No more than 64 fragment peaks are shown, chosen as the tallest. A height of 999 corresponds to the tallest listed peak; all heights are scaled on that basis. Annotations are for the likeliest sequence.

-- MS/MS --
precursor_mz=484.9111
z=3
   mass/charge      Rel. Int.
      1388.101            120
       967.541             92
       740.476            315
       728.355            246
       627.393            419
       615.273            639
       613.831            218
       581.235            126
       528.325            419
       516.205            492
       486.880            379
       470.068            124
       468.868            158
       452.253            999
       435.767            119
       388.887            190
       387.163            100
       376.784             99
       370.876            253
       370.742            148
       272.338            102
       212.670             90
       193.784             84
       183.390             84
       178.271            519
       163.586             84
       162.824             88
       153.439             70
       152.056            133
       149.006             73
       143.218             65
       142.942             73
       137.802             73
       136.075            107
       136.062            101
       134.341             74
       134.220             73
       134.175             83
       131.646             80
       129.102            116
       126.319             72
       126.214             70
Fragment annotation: none
Sequence: no peptide assigned
Precursor neutral mass: 1451.711 Da

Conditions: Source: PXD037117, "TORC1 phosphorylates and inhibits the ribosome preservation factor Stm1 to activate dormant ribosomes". Species listed for the study: Saccharomyces cerevisiae and Homo sapiens. Sample conditions: extract: phosphopeptides (Fe(III)-IMAC enrichment). For these measurements the instrument was Orbitrap Fusion Lumos.